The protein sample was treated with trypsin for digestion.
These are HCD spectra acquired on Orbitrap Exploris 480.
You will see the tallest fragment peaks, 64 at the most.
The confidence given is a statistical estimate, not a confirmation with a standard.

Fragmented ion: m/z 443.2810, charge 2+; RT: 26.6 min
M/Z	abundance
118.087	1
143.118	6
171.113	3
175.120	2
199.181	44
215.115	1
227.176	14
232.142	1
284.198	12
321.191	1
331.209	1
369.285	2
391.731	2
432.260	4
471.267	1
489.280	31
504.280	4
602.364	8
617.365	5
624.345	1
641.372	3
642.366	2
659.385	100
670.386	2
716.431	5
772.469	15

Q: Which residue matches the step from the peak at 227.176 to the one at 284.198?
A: They sit 57.022 apart, and that matches glycine (G) (residue mass 57.021).

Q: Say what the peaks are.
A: y1 = 175.120 | y2 = 232.142 | y3 = 331.209 | y4 = 432.260 | y5 = 489.280 | y6 = 602.364 | y7 = 659.385 | y8 = 772.469 | b2 = 227.176 | b3 = 284.198 | y2-17 = 215.115 | y5-18 = 471.267 | y7-18 = 641.372 | y7-18^2 = 321.191 | a2 = 199.181 | internal-LG-28 = 143.118 | internal-LG = 171.113

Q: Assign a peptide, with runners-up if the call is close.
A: LLGLGTVGR - 99%

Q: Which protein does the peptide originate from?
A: Homoserine dehydrogenase (GFC01_04745, A0A6N7IPS5, Desulfofundulus thermobenzoicus), residues 9 to 17; number of other genes with the same peptide: 1.

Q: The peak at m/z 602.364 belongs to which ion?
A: m/z 602.364: y6, the last 6 residues (LGTVGR), charge 1+.